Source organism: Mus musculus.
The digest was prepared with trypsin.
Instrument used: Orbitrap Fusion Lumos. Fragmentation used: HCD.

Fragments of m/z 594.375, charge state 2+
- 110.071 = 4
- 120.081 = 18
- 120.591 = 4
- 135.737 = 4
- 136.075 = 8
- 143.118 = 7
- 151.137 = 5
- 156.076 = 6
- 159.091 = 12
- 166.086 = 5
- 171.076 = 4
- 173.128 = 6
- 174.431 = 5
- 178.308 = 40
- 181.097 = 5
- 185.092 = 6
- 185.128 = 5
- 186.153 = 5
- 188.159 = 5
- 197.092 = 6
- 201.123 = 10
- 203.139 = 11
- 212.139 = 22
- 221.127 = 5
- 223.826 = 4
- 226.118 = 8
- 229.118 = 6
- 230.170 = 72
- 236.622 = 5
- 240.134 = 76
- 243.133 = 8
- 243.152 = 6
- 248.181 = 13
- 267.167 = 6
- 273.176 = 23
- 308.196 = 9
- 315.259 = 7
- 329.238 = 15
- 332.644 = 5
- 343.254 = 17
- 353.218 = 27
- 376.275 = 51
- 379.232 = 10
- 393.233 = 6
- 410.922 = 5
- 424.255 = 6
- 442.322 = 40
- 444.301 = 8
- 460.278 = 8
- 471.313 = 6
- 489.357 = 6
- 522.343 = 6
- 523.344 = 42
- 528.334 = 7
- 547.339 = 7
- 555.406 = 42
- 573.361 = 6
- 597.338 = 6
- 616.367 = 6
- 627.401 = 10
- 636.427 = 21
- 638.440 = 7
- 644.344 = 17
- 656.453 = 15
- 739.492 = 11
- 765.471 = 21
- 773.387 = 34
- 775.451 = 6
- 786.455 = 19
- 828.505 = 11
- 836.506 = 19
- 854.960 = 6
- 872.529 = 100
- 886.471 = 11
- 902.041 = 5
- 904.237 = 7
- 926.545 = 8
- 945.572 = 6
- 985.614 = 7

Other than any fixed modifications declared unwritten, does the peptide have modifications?
Yes; a TMT 6/10/11-plex tag on the N-terminus.

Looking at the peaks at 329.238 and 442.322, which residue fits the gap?
It works out to 113.084, which fits leucine or isoleucine (L/I) (residue mass 113.084).

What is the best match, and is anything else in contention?
[+229.1629]-VLITTDLLA
Conf.: very high

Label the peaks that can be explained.
203.139: y2 | 329.238: b1 | 442.322: b2 | 555.406: b3 | 656.453: b4 | 872.529: b6 | 985.614: b7 | 185.128: y2-H2O | 638.440: b4-H2O | 739.492: b5-H2O | 230.170: intact tag

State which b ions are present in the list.
b1, b2, b3, b4, b6 and b7.

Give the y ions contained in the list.
y2.

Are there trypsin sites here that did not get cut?
Zero missed sites.

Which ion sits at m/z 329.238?
m/z 329.238: b1, the first residue (V), charge 1+.